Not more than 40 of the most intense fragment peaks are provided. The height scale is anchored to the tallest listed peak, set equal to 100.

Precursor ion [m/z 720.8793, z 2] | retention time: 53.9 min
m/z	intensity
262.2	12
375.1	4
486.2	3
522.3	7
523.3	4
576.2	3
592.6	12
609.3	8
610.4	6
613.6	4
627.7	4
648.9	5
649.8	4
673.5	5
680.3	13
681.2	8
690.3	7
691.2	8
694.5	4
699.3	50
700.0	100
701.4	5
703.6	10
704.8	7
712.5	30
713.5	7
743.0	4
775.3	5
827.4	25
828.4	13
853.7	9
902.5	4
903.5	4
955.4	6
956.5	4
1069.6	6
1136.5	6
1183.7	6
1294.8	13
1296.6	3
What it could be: {"[Carbamyl]-TLNNKFASFIDK": "90%"}
Modified residues: carbamylation on the N-terminus
Calculated mass: 1439.7409 Da
Matched intensity: 33%
Backbone bonds with an ion: 11 of 11
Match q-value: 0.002
Measured neutral mass: 1439.744 Da
Order not shown by the fragments: none
Annotated peaks: y2 262.2; y3 375.1; y4 522.3; y5 609.3; y6 680.3; y7 827.4; y8 955.4; y9 1069.6; y10 1183.7; y10++ 592.6; y11 1296.6; y11++ 648.9; b4 486.2; b11 1294.8; b8-NH3 902.5; y7 M+1 828.4; y8 M+1 956.5

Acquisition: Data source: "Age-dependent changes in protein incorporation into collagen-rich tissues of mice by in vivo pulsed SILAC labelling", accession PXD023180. The sample derives from Mus musculus. Recorded for this sample: treatment: pulsed SILAC heavy lysine diet. Protease used: trypsin. Fragmentation method: CID. MS2 resolution: low (0.5 m/z tolerance).